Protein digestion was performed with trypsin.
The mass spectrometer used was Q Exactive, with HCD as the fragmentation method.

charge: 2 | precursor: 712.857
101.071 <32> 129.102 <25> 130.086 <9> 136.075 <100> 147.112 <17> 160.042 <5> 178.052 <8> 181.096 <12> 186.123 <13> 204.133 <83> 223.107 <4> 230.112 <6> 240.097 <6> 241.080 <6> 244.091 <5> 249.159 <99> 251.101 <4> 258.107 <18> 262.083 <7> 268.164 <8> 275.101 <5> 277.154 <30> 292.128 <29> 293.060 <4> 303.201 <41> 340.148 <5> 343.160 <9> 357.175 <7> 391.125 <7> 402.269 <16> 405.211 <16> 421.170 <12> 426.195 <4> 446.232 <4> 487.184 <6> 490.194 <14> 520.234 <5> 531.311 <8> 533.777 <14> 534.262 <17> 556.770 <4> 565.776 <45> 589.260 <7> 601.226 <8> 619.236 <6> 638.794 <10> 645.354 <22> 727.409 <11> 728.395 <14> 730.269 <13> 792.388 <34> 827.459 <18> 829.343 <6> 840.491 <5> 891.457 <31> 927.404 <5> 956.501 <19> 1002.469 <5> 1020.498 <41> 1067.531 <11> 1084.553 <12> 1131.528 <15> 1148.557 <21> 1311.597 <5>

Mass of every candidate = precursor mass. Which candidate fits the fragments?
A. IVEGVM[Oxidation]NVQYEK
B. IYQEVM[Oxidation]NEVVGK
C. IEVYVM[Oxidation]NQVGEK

IYQEVM[Oxidation]NEVVGK, listed as B. Matched b and y ions per candidate: 1 for A, 13 for B and 1 for C.

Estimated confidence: 0.99
Assignments:
- y1, 147.112
- y2, 204.133
- y3, 303.201
- y4, 402.269
- y5, 531.311
- y6, 645.354
- y7, 792.388
- y8, 891.457
- y8(2+), 446.232
- y9, 1020.498
- y10, 1148.557
- b2, 277.154
- b3, 405.211
- y1-H2O, 129.102
- y1-NH3, 130.086
- y2-H2O, 186.123
- y7-CH4SO, 728.395
- y8-CH4SO, 827.459
- y9-CH4SO, 956.501
- y10-CH4SO, 1084.553
- y10-NH3, 1131.528
- y10-H2O(2+), 565.776
- a2, 249.159
- internal-QE-CO, 230.112
- internal-QE-H2O, 240.097
- internal-NE, 244.091
- internal-QE, 258.107
- internal-M[Oxidation]N, 262.083
- internal-YQ, 292.128
- internal-NEV, 343.160
- internal-QEV, 357.175
- internal-M[Oxidation]NE, 391.125
- internal-YQE, 421.170
- internal-EVM[Oxidation]N, 490.194
- internal-YQEV, 520.234
- immonium Q, 101.071
- immonium Y, 136.075